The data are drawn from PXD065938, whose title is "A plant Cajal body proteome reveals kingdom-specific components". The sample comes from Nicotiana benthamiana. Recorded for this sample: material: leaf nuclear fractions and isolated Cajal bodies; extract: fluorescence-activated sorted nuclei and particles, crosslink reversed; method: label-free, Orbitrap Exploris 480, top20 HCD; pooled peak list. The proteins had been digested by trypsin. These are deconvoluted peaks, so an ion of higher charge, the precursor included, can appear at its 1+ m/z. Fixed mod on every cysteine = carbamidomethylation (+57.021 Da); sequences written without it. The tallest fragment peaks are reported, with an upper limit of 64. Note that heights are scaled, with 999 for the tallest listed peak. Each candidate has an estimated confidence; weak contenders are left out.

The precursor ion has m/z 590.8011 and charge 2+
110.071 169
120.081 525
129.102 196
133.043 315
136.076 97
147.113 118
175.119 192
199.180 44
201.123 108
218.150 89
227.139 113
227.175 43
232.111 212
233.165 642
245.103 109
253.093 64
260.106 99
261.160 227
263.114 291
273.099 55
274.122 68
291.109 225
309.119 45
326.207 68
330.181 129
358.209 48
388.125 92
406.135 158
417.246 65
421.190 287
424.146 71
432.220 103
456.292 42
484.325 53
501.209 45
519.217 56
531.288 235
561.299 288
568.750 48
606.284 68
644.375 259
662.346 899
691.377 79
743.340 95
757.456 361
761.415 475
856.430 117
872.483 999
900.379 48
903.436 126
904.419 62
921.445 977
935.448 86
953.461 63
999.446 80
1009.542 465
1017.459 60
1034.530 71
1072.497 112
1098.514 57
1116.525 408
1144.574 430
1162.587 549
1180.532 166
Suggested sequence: (ac)-EHDLLVQER (confidence 0.70)
Observed mass: 1179.588 Da
Ions assigned: [(872.483, "y7+"), (1009.542, "y8+"), (757.456, "y6+"), (644.375, "y5+"), (531.288, "y4+"), (291.109, "b2-H2O+"), (175.119, "y1+"), (110.071, "immonium H"), (406.135, "b3-H2O+"), (432.220, "y3+"), (424.146, "b3+"), (519.217, "b4-H2O+"), (309.119, "b2+")]